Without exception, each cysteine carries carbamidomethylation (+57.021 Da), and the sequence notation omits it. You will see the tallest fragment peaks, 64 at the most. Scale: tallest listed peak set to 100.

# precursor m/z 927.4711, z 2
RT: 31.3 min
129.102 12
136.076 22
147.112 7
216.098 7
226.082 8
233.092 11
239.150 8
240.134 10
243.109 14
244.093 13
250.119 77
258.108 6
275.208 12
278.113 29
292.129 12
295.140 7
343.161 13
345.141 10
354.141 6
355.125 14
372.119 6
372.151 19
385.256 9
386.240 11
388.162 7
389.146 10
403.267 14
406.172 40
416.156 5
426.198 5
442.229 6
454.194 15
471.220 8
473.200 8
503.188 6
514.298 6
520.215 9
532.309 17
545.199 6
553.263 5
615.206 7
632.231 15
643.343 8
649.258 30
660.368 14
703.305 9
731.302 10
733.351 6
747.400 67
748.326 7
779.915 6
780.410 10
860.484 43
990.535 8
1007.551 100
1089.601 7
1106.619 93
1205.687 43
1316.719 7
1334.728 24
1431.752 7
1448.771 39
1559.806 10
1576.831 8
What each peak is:
| m/z | ion |
|---|---|
| 147.112 | y1 |
| 275.208 | y2 |
| 403.267 | y3 |
| 532.309 | y4 |
| 660.368 | y5 |
| 747.400 | y6 |
| 860.484 | y7 |
| 1007.551 | y8 |
| 1106.619 | y9 |
| 1205.687 | y10 |
| 1334.728 | y11 |
| 1448.771 | y12 |
| 1576.831 | y13 |
| 278.113 | b2 |
| 406.172 | b3 |
| 520.215 | b4 |
| 649.258 | b5 |
| 748.326 | b6 |
| 129.102 | y1-H2O |
| 385.256 | y3-H2O |
| 386.240 | y3-NH3 |
| 514.298 | y4-H2O |
| 643.343 | y5-NH3 |
| 1089.601 | y9-NH3 |
| 1316.719 | y11-H2O |
| 1431.752 | y12-NH3 |
| 1559.806 | y13-NH3 |
| 779.915 | y13-H2O++ |
| 780.410 | y13-NH3++ |
| 388.162 | b3-H2O |
| 389.146 | b3-NH3 |
| 503.188 | b4-NH3 |
| 632.231 | b5-NH3 |
| 731.302 | b6-NH3 |
| 250.119 | a2 |
| 216.098 | internal-SQ |
| 226.082 | internal-NE-H2O |
| 243.109 | internal-QN |
| 244.093 | internal-NE |
| 258.108 | internal-QE |
| 292.129 | internal-YQ |
| 343.161 | internal-NEV |
| 345.141 | internal-SQE |
| 354.141 | internal-QNE-H2O |
| 372.151 | internal-QNE |
| 442.229 | internal-NEVV |
| 471.220 | internal-QNEV |
| 473.200 | internal-SQEQ |
| 136.076 | imm. Y |
Sequence: NYQNEVVFLSQEQKK
Certainty: 99%
Could also be: n/a
Chemical formula: C82H128N22O27; Bond coverage: 13 of 14; Precursor neutral mass: 1852.928 Da; Order not fixed by the main ion series: N1-Y2

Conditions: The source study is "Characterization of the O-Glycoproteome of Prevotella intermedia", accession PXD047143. Sample organism: Prevotella intermedia ATCC 25611 = DSM 20706. Proteins were subjected to digestion with trypsin. The mass spectrometer was Orbitrap Fusion Lumos.